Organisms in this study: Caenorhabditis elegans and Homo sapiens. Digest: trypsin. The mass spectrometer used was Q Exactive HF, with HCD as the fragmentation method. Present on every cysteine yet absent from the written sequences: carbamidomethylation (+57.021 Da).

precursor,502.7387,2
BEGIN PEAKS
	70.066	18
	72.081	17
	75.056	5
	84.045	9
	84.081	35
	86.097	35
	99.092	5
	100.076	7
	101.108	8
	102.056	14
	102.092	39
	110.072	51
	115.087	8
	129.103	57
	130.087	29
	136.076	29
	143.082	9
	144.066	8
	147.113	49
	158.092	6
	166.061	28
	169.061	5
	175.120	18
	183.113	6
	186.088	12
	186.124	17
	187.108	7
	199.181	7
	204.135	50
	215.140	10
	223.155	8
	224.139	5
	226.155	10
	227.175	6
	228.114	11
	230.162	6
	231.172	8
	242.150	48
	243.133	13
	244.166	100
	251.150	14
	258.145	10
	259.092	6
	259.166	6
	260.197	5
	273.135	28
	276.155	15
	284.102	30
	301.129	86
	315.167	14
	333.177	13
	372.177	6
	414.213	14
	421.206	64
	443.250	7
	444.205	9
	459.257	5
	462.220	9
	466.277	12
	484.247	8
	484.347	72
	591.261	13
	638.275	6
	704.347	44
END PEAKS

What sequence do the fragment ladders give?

The precursor, m/z 502.7387 with charge state 2+, has neutral mass 1003.463 Da.

y series, C-terminal end first, starting from the mass of water plus a proton (19.018):
y1 147.113: +128.095 = K
y2 204.135: +57.022 = G
y3 333.177: +129.042 = E
y4 462.220: +129.043 = E
y5 591.261: +129.041 = E
y6 704.347: +113.086 = L/I
Taking the last y ion from MH+ leaves 300.12 = a gap that may be H + Y, or N + W (this step gives no order)

b ions, from the N-terminus, starting at a proton (1.007):
b2 301.129: +300.122 = a gap that may be H + Y, or N + W (this step gives no order)
b3 414.213: +113.084 = L/I

Result: [300.122]LEEEGK, incomplete where a mass is shown. I and L are not distinguished.

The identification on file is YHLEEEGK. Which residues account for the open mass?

YH weighs 300.122, for the gap of 300.122.
Whole peptide: calculated 1003.461 Da, measured 1003.463.

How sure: firm, 99%
Explained peaks: 147.113: y1; 204.135: y2; 333.177: y3; 462.220: y4; 591.261: y5; 704.347: y6; 421.206: y7^2; 301.129: b2; 414.213: b3; 129.103: y1-18; 130.087: y1-17; 186.124: y2-18; 187.108: y2-17; 315.167: y3-18; 444.205: y4-18; 273.135: a2; 215.140: LE-28 internal; 223.155: HL-28 internal; 243.133: LE internal; 251.150: HL internal; 259.092: EE internal; 372.177: LEE internal; 84.045: imm. E-18; 84.081: imm. K-17; 86.097: imm. L/I; 101.108: imm. K; 102.056: imm. E; 110.072: imm. H; 136.076: imm. Y